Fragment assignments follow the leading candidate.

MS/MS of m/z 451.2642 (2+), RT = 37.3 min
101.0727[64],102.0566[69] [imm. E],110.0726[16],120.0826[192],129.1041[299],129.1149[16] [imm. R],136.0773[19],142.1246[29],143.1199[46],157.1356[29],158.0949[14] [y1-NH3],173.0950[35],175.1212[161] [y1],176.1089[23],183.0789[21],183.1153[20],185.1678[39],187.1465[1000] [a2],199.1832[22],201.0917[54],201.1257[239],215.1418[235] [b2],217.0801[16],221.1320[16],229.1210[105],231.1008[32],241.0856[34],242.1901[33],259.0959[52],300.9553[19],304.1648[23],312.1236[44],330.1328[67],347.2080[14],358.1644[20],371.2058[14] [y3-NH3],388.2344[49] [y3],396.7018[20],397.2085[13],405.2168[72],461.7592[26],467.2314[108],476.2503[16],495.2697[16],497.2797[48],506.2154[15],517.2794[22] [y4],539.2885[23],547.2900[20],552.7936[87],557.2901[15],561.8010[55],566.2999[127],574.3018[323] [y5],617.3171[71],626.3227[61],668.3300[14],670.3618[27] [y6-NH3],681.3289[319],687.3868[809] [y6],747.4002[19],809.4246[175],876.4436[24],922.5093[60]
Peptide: TILGENVR
Match probability: 99%
Modifications: none; Theoretical neutral mass: 900.5029 Da; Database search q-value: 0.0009; Organism: Leuconostoc gelidum
Looks chimeric with: VEEALKDVYER/3 at m/z 450.91, with 229.1210 = b2; 304.1648 = y2; 358.1644 = b3; 467.2314 = y3; 566.2999 = y4; 681.3289 = y5; 809.4246 = y6; 922.5093 = y7

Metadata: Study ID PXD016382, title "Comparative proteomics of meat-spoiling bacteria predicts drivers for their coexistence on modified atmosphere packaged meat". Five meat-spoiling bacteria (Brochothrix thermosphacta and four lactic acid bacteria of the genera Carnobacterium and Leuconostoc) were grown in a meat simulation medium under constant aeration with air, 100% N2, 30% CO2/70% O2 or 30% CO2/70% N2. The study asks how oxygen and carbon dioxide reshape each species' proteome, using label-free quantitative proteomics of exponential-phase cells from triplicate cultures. Conditions of this sample: material: bacterial cells; medium: meat simulation medium; time: exponential growth phase. Enzymatic digestion was performed using trypsin. Setup: Q Exactive HF-X, HCD.